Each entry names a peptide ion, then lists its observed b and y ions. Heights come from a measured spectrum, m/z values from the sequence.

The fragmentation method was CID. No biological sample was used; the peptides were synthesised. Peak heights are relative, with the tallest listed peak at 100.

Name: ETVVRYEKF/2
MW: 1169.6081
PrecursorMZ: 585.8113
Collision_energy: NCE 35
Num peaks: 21
166.09 1 y1
231.10 9 b2
293.17 8 b5^2
294.18 83 y2
330.17 13 b3
371.70 2 y5^2
421.23 44 y6^2
423.22 12 y3
429.23 5 b4
439.22 22 b7^2
470.77 46 y7^2
503.27 68 b8^2
521.29 53 y8^2
585.34 1 b5
742.39 39 y5
748.40 21 b6
841.46 40 y6
877.44 100 b7
940.53 35 y7
1005.54 28 b8
1041.57 2 y8

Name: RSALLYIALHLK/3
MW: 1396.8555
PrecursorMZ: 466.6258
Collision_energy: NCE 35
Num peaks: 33
147.11 5 y1
158.09 1 b3^2
199.13 5 y3^2
244.14 8 b2
255.67 3 y4^2
260.20 8 y2
271.18 2 b5^2
291.19 5 y5^2
315.18 3 b3
347.73 31 y6^2
352.71 19 b6^2
397.26 16 y3
409.25 25 b7^2
428.26 29 b4
429.27 38 y7^2
485.81 4 y8^2
501.31 3 b9^2
510.34 32 y4
541.35 80 b5
542.35 68 y9^2
569.84 23 b10^2
577.87 8 y10^2
581.38 100 y5
621.38 2 y11^2
626.38 28 b11^2
694.46 41 y6
704.41 80 b6
817.49 8 b7
857.52 14 y7
888.53 3 b8
970.61 1 y8
1001.61 3 b9
1154.73 1 y10

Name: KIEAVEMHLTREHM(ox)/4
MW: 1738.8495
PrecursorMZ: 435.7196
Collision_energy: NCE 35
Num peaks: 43
152.06 1 y2^2
166.05 13 y1
186.12 1 b3^2
242.19 2 b2
268.13 1 y6^3
271.17 1 b5^2
294.63 1 y4^2
303.11 2 y2
313.50 2 b8^3
313.82 15 y7^3
345.16 4 y5^2
357.50 100 y8^3
371.23 4 b3
384.87 1 b10^3
400.51 8 y9^3
401.70 21 y6^2
433.54 1 y10^3
442.27 15 b4
457.22 5 y11^3
470.23 43 y7^2
479.92 3 b12^3
500.23 3 y12^3
525.61 59 b13^3
526.28 41 b9^2
535.75 53 y8^2
537.93 69 y13^3
541.33 15 b5
576.81 1 b10^2
588.26 3 y4
600.27 64 y9^2
649.80 14 y10^2
670.38 19 b6
685.32 61 y11^2
689.30 4 y5
719.38 2 b12^2
749.84 12 y12^2
801.42 2 b7
802.39 5 y6
938.48 1 b8
939.45 1 y7
1051.56 1 b9
1070.49 1 y8
1199.53 1 y9

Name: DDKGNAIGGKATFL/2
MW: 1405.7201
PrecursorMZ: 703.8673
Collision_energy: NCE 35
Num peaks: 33
231.06 1 b2
279.17 17 y2
347.20 1 y7^2
359.16 5 b3
380.22 4 y3
386.19 1 b8^2
416.18 8 b4
439.26 2 y9^2
451.26 4 y4
478.74 1 b10^2
496.28 3 y10^2
514.26 8 b11^2
530.22 15 b5
564.79 14 b12^2
579.35 11 y5
588.84 87 y12^2
601.26 25 b6
636.37 19 y6
638.32 40 b13^2
646.35 100 y13^2
693.39 82 y7
714.34 29 b7
771.36 10 b8
806.48 47 y8
828.38 5 b9
877.51 21 y9
956.48 25 b10
991.56 11 y10
1027.52 13 b11
1048.58 44 y11
1128.56 21 b12
1176.67 1 y12
1275.63 1 b13

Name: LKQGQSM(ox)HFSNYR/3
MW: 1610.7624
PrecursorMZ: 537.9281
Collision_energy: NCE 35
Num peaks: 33
175.12 4 y1
185.63 1 b3^2
242.19 18 b2
270.13 1 y4^2
278.17 1 b5^2
338.18 4 y2
343.67 1 y5^2
370.24 10 b3
395.20 1 b7^2
412.20 7 y6^2
427.27 4 b4
452.23 11 y3
463.73 7 b8^2
485.71 7 y7^2
529.23 100 y8^2
537.26 1 b9^2
555.32 3 b5
580.78 2 b10^2
593.26 3 y9^2
621.77 47 y10^2
637.80 3 b11^2
642.36 2 b6
685.80 43 y11^2
686.33 51 y5
719.33 3 b12^2
749.85 4 y12^2
789.39 3 b7
823.38 5 y6
926.45 1 b8
970.42 1 y7
1057.45 2 y8
1185.51 1 y9
1274.59 1 b11

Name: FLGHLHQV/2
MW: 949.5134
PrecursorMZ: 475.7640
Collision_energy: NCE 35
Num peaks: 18
228.12 16 b4^2
246.14 7 y2
261.16 16 b2
317.18 3 y5^2
318.18 5 b3
345.69 40 y6^2
353.20 3 b6^2
383.20 10 y3
402.23 16 y7^2
417.22 100 b7^2
455.24 11 b4
496.29 13 y4
568.32 6 b5
633.35 7 y5
690.37 65 y6
705.38 30 b6
803.45 2 y7
833.44 1 b7

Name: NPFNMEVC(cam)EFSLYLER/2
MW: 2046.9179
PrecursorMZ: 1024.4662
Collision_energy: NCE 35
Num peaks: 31
304.16 4 y2
359.17 6 b3
417.25 16 y3
473.21 11 b4
580.31 48 y4
604.25 9 b5
658.32 1 y10^2
693.39 19 y5
733.30 37 b6
780.43 47 y6
788.36 2 y12^2
832.37 22 b7
845.38 2 y13^2
918.92 14 y14^2
927.49 30 y7
967.44 60 y15^2
992.40 9 b8
1056.54 21 y8
1121.44 6 b9
1216.57 100 y9
1268.51 11 b10
1315.64 48 y10
1355.54 7 b11
1444.68 43 y11
1468.62 7 b12
1575.72 23 y12
1631.69 12 b13
1689.76 30 y13
1744.77 3 b14
1836.83 2 y14
1873.81 3 b15

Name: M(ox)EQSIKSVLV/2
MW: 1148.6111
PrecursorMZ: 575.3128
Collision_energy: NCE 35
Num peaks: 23
231.17 26 y2
273.19 1 y5^2
277.09 7 b2
330.24 2 y3
373.24 1 y7^2
405.14 13 b3
410.70 4 b7^2
417.27 9 y4
437.27 4 y8^2
460.23 17 b8^2
492.18 5 b4
501.80 2 y9^2
516.77 100 b9^2
545.37 21 y5
605.26 27 b5
658.45 4 y6
733.35 9 b6
745.48 12 y7
820.39 5 b7
873.54 9 y8
919.46 61 b8
1002.58 1 y9
1032.54 15 b9

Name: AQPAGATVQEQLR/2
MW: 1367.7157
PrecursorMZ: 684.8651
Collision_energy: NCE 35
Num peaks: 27
200.10 1 b2
288.20 1 y2
297.16 1 b3
368.19 1 b4
386.72 1 y6^2
416.26 1 y3
425.21 1 b5
437.24 1 y7^2
496.25 1 b6
501.27 1 y9^2
536.79 1 y10^2
545.30 1 y4
585.32 100 y11^2
597.30 1 b7
649.35 1 y12^2
673.36 2 y5
696.37 1 b8
772.43 2 y6
824.43 1 b9
873.48 4 y7
944.52 1 y8
953.47 1 b10
1001.54 4 y9
1072.57 1 y10
1081.53 1 b11
1169.63 11 y11
1194.61 1 b12

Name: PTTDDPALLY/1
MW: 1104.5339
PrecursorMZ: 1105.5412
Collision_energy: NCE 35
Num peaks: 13
408.25 1 y3
415.18 9 b4
479.29 1 y4
530.21 41 b5
576.34 28 y5
627.26 1 b6
691.37 2 y6
698.30 9 b7
806.39 1 y7
811.38 52 b8
907.44 2 y8
924.47 100 b9
1008.49 1 y9

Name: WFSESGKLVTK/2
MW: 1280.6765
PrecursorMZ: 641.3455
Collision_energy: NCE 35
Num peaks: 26
248.16 10 y2
294.71 1 y5^2
323.22 1 y6^2
334.15 14 b2
347.23 5 y3
366.73 3 y7^2
411.69 1 b7^2
421.19 6 b3
431.26 1 y8^2
460.31 8 y4
468.23 1 b8^2
474.77 24 y9^2
548.31 16 y10^2
550.23 3 b4
568.29 1 b10^2
588.41 2 y5
645.43 1 y6
694.28 1 b6
732.46 21 y7
822.38 3 b7
861.50 13 y8
935.46 4 b8
948.54 100 y9
1034.53 16 b9
1095.60 7 y10
1135.58 8 b10

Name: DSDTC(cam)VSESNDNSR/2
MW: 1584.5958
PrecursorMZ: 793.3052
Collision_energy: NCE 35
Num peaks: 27
262.15 3 y2
318.09 1 b3
376.19 4 y3
411.17 1 y7^2
419.14 6 b4
491.22 5 y4
579.17 8 b5
584.24 2 y10^2
605.26 13 y5
634.76 5 y11^2
678.24 37 b6
692.28 45 y12^2
692.30 45 y6
735.79 4 y13^2
765.27 10 b7
821.34 20 y7
894.31 15 b8
908.37 100 y8
981.35 6 b9
1007.44 24 y9
1095.39 2 b10
1167.47 18 y10
1210.42 4 b11
1268.52 3 y11
1324.46 3 b12
1383.54 1 y12
1411.49 1 b13

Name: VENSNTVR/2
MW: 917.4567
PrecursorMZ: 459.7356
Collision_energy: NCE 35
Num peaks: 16
175.12 4 y1
229.12 42 b2
245.14 2 y4^2
274.19 4 y2
343.16 6 b3
345.68 7 y6^2
375.24 5 y3
410.20 6 y7^2
430.19 7 b4
489.28 7 y4
544.24 2 b5
576.31 11 y5
645.28 2 b6
690.35 100 y6
744.35 2 b7
819.40 4 y7

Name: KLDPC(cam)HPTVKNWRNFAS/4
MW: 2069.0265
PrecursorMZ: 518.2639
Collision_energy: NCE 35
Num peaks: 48
177.09 1 y2
179.11 1 b3^2
227.64 1 b4^2
242.19 3 b2
251.12 1 b6^3
297.65 1 y5^2
317.16 1 b8^3
324.16 2 y3
341.51 4 y8^3
350.18 1 b9^3
357.21 48 b3
376.18 17 b6^2
390.69 2 y6^2
392.88 1 b10^3
430.89 3 b11^3
438.20 1 y4
440.57 50 y11^3
454.27 1 b4
475.23 3 b8^2
524.77 3 b9^2
539.60 1 y13^3
561.30 4 y9^2
582.97 3 b14^3
588.81 7 b10^2
594.30 11 y5
610.29 32 y15^3
611.82 12 y10^2
614.30 10 b5
631.99 9 b15^3
655.67 100 b16^3
660.35 91 y11^2
728.88 13 y12^2
738.87 1 b12^2
751.36 18 b6
780.38 4 y6
808.89 2 y13^2
848.41 3 b7
857.42 20 y14^2
873.95 1 b14^2
894.42 4 y7
914.93 1 y15^2
947.48 1 b15^2
949.46 1 b8
1022.52 1 y8
1048.52 1 b9
1121.59 1 y9
1222.63 1 y10
1319.69 1 y11